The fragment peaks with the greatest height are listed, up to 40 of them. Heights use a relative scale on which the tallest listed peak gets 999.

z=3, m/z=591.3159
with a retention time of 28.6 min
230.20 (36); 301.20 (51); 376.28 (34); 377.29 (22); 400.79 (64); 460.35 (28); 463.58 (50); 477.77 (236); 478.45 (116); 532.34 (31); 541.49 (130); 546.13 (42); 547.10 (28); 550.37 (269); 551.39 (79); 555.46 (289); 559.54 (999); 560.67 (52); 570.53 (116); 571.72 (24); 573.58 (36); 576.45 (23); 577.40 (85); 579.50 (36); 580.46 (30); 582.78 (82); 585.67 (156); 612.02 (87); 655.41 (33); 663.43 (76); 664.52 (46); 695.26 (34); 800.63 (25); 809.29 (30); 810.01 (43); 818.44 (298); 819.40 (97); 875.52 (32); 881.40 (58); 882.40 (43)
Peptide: [TMT6plex]-TNSGGGDGPHISSK[TMT6plex]
Posterior probability: 99%
Intensity explained: 41%
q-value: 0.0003
Protein match: RNA-binding protein 33 (RBM33, Q96EV2)
Order not shown by the fragments: T1-D7
Peaks accounted for: y1 at 376.28 | y7 2+ or b9-H2O 2+ at 477.77 | y3 at 550.37 | y3 M+1 at 551.39 | b10 2+ at 555.46 | p-H2O 3+ at 585.67 | b11 2+ or y11-H2O 2+ at 612.02 | y4 at 663.43 | y5 at 800.63 | b7 at 818.44 | b7 M+1 at 819.40 | b8 at 875.52

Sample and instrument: The sample originates from Homo sapiens. Digestion protease: trypsin. Acquired on Orbitrap Fusion Lumos with CID. Fragment masses are of low resolution, good to about 0.5 m/z.